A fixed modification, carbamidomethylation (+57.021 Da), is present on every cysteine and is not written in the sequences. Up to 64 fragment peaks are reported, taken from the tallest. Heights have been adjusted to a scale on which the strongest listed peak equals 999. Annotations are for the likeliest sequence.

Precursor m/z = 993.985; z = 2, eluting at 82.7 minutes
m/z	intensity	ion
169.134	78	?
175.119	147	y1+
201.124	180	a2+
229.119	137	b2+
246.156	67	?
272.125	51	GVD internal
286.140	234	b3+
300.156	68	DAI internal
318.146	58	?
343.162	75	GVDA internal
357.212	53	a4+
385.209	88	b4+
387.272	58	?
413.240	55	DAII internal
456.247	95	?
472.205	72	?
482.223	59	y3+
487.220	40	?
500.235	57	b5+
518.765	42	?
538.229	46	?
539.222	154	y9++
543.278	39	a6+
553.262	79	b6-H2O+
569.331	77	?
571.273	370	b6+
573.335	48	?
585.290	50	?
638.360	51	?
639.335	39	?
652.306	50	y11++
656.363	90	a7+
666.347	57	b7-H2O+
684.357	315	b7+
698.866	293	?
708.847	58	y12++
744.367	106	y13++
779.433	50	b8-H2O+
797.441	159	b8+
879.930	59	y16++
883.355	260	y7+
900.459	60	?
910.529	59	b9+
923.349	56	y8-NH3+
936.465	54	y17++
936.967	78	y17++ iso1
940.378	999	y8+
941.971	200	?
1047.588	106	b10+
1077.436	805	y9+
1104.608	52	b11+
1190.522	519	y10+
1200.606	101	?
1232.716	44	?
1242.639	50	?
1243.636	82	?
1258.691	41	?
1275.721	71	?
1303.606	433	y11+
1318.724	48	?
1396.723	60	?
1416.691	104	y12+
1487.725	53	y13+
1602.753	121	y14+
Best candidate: DIGVDAIILHGPSGCCFR [near certain, 99%]
PTMs: only the fixed ones; Chemical formula: C85H135N25O26S2; Monoisotopic mass: 1985.9452 Da; Intensity explained: 78%; Backbone bonds with an ion: 13 of 17; Measured neutral mass: 1985.955 Da; Order taken from the database: P12-C15, C16-F17

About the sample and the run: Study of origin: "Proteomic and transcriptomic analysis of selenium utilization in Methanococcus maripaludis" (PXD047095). Sample organism: Methanococcus maripaludis. The study asks which genes and proteins of the methanogenic archaeon Methanococcus maripaludis respond to selenium supply. Five replicate cultures grown with selenite (culture 0) were serially passaged eight times in selenium-free medium (cultures 1 to 8), and the proteome and transcriptome of selenium-adequate and selenium-depleted cells were compared. Selenium sources and putative transporter mutants were further tested with a reporter strain. Conditions of this sample: strain: JJ (DSM 2067); genome: CP026606; material: cells; medium: McSe medium. Digestion was done with trypsin. The spectra come from Q Exactive, and fragmentation was by HCD.